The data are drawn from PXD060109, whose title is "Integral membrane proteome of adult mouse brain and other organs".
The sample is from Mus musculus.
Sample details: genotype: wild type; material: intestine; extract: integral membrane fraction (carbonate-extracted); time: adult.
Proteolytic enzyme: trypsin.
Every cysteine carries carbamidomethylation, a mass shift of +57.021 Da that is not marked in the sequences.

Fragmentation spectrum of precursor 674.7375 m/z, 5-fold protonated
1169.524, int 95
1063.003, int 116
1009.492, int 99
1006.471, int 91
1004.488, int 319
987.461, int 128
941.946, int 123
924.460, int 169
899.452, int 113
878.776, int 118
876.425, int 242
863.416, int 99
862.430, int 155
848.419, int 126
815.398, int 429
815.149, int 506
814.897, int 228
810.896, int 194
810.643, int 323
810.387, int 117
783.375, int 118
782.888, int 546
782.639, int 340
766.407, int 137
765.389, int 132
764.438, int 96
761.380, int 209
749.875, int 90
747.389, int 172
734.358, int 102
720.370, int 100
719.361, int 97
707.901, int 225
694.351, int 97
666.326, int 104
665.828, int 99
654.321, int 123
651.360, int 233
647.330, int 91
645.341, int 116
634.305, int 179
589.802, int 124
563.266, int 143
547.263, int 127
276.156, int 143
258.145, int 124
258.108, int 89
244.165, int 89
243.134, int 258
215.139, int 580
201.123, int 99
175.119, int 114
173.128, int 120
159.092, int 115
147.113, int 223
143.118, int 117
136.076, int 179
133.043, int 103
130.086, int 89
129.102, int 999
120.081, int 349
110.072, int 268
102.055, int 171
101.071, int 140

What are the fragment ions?
y1 (147.11); y2 (276.16); y5 (563.27); y6 (634.31); y7 (747.39); y8 (876.43); y9 (1004.49); y14++ (766.41); y16++ (899.45); y23+++ (878.78); y24+++ (924.46); b2 (243.13); b11++ (654.32); b18++ (1063.00); y1-H2O (129.10); y1-NH3 (130.09); y2-H2O (258.15); y9-NH3 (987.46); a2 (215.14); immonium Q (101.07); immonium E (102.06); immonium H (110.07)

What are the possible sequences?
LEDQLHDLTELHQHETANLKQELASAEEK
Probability correct: 0.99

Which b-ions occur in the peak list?
b2, b11 and b18.

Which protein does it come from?
Transmembrane and coiled-coil domain protein 3 (Tmcc3, Q8R310), residues 336 to 364.